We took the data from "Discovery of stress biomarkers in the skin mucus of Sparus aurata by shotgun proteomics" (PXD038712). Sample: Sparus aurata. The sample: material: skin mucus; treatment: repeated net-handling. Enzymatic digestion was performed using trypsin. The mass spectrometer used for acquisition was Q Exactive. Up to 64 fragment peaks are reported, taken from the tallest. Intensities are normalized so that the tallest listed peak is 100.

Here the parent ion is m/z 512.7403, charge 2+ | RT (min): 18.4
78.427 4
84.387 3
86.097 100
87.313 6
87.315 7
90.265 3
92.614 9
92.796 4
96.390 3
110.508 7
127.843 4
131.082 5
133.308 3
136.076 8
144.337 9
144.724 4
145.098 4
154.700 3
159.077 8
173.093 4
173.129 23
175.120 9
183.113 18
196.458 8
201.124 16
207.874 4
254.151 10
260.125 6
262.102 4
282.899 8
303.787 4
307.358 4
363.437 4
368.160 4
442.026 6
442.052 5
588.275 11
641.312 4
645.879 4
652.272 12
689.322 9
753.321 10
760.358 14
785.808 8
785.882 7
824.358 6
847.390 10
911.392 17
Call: ISATSQM(+15.99)DR - 0.99
Chemical formula: C39H69N13O17S | Calculated mass: 1023.4655 Da | Precursor mass error: +0.5 ppm | Bond coverage: 5 of 8 | Protein: Cytokine receptor-like factor 3 (LOC115575493, A0A671X5X8) | Residues: 321-329 | Taxon: Sparus aurata | Precursor neutral mass: 1023.466 Da | Residues the ladder does not order: S5-D8
Marked peaks:
86.097 → imm. L/I
173.129 → a2
183.113 → b2-H2O
911.392 → y8
201.124 → b2
760.358 → y7-CH4SO
652.272 → y5
588.275 → y5-CH4SO
847.390 → y8-CH4SO
753.321 → y6
254.151 → b3-H2O
175.120 → y1
689.322 → y6-CH4SO
159.077 → int(SA)
824.358 → y7
260.125 → int(SAT)
131.082 → int(SA-CO)
145.098 → int(AT-CO)
173.093 → int(AT)
368.160 → y6-H2O++